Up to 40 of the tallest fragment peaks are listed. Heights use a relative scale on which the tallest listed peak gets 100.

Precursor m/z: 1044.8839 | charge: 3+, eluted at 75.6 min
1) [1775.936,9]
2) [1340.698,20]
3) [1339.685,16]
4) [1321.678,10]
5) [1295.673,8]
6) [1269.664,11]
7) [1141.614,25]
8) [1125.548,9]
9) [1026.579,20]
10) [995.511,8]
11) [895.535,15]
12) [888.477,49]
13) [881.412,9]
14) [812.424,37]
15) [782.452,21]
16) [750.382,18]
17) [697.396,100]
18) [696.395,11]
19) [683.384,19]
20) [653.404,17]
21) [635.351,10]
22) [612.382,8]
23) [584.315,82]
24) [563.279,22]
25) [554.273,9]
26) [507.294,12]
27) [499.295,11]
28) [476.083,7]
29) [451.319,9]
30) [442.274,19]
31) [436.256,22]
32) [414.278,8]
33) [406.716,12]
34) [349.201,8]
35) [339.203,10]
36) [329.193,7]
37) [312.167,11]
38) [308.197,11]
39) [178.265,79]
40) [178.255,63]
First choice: (tmtpro)-HGLSDP(ox)SEITPPIQAQDMIVVPSAPGR, 0.70; else (tmtpro)-H(ox)GLSDPSEITPPIQAQDMIVVPSAPGR, 0.25
From protein: Myomesin 2 (Myom2, Q14BI5)
Protein positions: 591-617
Interpreted peaks under the best match: [(329.19, "y3+"), (584.32, "y6+"), (683.38, "y7+"), (782.45, "y8+"), (895.54, "y9+"), (1026.58, "y10+"), (1141.61, "y11+"), (1269.66, "y12+"), (1340.70, "y13+"), (1775.94, "y17+"), (888.48, "y17++"), (442.27, "b1+"), (499.30, "b2+"), (612.38, "b3+"), (312.17, "y3-NH3+"), (1125.55, "b8-H2O+"), (563.28, "b8-H2O++"), (1339.69, "b10-H2O+"), (414.28, "a1+"), (308.20, "int PPI"), (339.20, "int PIQ"), (436.26, "int PPIQ"), (507.29, "int PPIQA"), (635.35, "int PPIQAQ")]

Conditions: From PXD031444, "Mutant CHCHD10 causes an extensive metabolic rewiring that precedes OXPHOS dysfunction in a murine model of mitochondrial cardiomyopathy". The sample comes from Mus musculus. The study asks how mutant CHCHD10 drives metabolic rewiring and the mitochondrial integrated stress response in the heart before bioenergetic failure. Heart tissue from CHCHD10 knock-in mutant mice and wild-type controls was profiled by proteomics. Sample conditions: material: heart. Proteins were digested with trypsin. Run on Orbitrap Fusion Lumos, fragmented with HCD.